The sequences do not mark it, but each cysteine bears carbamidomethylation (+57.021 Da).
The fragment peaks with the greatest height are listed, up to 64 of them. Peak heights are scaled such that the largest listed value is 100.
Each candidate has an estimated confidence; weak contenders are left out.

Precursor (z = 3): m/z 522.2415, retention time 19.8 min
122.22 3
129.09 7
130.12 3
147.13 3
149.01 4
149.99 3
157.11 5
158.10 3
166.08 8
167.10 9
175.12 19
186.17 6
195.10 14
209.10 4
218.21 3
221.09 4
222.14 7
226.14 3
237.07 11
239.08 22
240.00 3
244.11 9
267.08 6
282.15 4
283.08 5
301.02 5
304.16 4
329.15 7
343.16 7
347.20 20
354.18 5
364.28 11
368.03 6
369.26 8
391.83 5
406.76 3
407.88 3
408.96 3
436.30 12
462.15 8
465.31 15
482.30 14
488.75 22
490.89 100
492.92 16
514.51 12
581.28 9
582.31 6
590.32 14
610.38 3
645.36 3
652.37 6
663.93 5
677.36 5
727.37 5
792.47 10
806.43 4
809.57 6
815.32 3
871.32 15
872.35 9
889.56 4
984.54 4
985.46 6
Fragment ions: 157.11 = y1-H2O, 175.12 = y1, 221.09 = b2-H2O, 239.08 = b2, 347.20 = y3, 364.28 = y6²⁺, 436.30 = y8²⁺, 462.15 = y4, 482.30 = b4, 492.92 = y9²⁺, 581.28 = b5, 590.32 = y5, 663.93 = y12²⁺, 677.36 = b6-NH3, 727.37 = y6, 871.32 = y8, 872.35 = y8 iso1, 984.54 = y9
Assignment: THENVIGSHQDGDR, very high, 99%
Formula: C62H97N23O25
Calculated mass: 1563.7026 Da
Error: +0.0 ppm
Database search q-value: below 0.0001
From protein: Pyridine nucleotide-disulfide oxidoreductase dimerization region (gorA, I7G0D4)
Neutral mass: 1563.703 Da
Residues whose order the peaks leave open: T1-H2, E3-N4, G7-S8, G12-D13

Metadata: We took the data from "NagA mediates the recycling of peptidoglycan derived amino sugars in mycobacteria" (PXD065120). Taxon: Mycolicibacterium smegmatis. Sample conditions: material: whole cells; medium: Middlebrook 7H9; time: mid-exponential phase (OD600 0.8); genotype: nagA deletion mutant. Digested with trypsin. Spectrometer: Orbitrap Fusion. Expect fragment mass errors of up to 0.5 m/z.